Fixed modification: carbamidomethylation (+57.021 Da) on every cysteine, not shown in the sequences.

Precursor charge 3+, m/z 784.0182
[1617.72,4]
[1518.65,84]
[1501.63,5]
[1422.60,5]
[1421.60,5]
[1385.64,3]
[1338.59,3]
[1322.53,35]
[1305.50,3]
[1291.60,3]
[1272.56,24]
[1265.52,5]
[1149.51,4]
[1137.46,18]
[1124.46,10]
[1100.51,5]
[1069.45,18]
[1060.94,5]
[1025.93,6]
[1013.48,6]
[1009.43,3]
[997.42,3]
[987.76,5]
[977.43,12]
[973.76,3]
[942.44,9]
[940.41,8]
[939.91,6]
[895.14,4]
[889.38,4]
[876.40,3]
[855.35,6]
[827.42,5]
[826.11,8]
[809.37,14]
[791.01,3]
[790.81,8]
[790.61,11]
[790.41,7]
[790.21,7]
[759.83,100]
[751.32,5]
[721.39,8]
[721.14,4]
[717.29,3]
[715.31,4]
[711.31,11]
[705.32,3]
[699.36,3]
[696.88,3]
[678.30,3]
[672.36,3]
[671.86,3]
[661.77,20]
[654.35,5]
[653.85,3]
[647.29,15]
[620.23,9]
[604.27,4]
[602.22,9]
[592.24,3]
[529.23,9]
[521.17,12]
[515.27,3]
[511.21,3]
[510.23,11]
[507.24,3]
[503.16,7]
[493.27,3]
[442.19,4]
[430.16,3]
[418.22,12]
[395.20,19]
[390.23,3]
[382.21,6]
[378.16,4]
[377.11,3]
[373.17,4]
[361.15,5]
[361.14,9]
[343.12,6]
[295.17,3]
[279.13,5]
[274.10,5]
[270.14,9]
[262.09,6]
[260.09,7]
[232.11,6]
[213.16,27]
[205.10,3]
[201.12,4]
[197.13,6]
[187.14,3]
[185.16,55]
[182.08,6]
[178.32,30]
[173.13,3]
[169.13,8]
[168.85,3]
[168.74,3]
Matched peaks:
* 182.08 = y1 +Y
* 395.20 = y3 +GR
* 510.23 = y4 +D
* 647.29 = y5 +H
* 977.43 = y8 +GCL
* 1137.46 = y9 +C
* 1265.52 = y10 +Q
* 1322.53 = y11 +G
* 661.77 = y11++
* 1421.60 = y12 +V
* 711.31 = y12++
* 1518.65 = y13 +P
* 759.83 = y13++
* 1617.72 = y14 +V
* 809.37 = y14++
* 889.38 = y15++ +C
* 939.91 = y16++ +T
* 997.42 = y17++ +D
* 1025.93 = y18++ +G
* 1069.45 = y19++ +S
* 213.16 = b2 +VL
* 1305.50 = y11-NH3
* 1501.63 = y13-NH3
* 751.32 = y13-NH3++
* 1060.94 = y19-NH3++
* 715.31 = b7-H2O
* 185.16 = a2
* 169.13 = int VP-CO
* 173.13 = int LS-CO
* 197.13 = int VP
* 201.12 = int LS
* 260.09 = int SGD
* 262.09 = int TC
* 274.10 = int GDT
* 361.14 = int SGDT
* 361.15 = int TCV
* 373.17 = int LSGD
* 377.11 = int DTC
* 382.21 = int PVGQ
* 940.41 = y16++ isotope
* 1422.60 = y12 isotope
Call: VLSGDTCVPVGQCGCLHDGRY
Conf.: almost certain, 99%
Mods: only the fixed ones
Calculated monoisotopic mass: 2349.0300 Da
Mass error: +1.2 ppm
Share of listed intensity explained: 63%
Protein: IgGFc-binding protein (FCGBP, Q9Y6R7)
Residues: 4780-4800
Species: Homo sapiens
Measured neutral mass: 2349.033 Da
Order taken from the database: V1-L2, G14-L16, G19-R20

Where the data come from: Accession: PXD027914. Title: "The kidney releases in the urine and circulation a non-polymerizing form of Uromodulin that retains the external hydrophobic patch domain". The sample analysed here came from Homo sapiens. Sample conditions: method: Orbitrap Fusion Lumos, chymotrypsin digest, EThcD. Digestion was done with chymotrypsin. For these spectra the fragmentation method was HCD.